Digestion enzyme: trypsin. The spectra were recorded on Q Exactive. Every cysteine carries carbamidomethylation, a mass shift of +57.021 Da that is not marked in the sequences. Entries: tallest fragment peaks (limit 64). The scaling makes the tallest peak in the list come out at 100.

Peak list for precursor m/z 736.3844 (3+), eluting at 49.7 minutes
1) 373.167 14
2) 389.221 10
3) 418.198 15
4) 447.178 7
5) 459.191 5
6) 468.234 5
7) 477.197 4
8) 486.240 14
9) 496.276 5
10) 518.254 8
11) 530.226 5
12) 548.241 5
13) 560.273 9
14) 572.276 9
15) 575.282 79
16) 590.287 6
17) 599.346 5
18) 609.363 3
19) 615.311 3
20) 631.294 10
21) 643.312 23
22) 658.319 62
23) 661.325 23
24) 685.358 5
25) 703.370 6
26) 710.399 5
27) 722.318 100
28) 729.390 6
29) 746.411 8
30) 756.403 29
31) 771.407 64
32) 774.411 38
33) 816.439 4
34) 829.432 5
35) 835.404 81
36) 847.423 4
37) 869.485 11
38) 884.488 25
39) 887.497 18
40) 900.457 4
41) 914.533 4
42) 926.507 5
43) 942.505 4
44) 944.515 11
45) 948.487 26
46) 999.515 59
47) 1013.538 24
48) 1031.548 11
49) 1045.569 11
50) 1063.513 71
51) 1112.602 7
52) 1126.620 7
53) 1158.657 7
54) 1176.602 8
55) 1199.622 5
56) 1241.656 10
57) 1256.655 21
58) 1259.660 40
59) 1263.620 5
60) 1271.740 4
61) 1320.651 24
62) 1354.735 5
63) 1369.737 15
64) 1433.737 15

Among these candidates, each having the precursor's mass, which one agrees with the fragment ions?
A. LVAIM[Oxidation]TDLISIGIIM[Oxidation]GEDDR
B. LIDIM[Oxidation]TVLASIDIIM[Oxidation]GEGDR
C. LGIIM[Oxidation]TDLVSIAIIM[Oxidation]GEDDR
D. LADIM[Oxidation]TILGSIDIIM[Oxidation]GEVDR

D.

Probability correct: 0.99
Assigned peaks: 389.221 y3, 518.254 y4, 575.282 y5, 722.318 y6, 835.404 y7, 418.198 y7++, 948.487 y8, 1063.513 y9, 1176.602 y10, 1263.620 y11, 1320.651 y12, 1433.737 y13, 560.273 b5, 661.325 b6, 774.411 b7, 887.497 b8, 944.515 b9, 1031.548 b10, 1259.660 b12, 658.319 y6-CH4SO, 771.407 y7-CH4SO, 884.488 y8-CH4SO, 999.515 y9-CH4SO, 1112.602 y10-CH4SO, 1256.655 y12-CH4SO, 1369.737 y13-CH4SO, 496.276 b5-CH4SO, 643.312 b6-H2O, 756.403 b7-H2O, 869.485 b8-H2O, 926.507 b9-H2O, 1013.538 b10-H2O, 1126.620 b11-H2O, 1241.656 b12-H2O, 1354.735 b13-H2O, 746.411 a7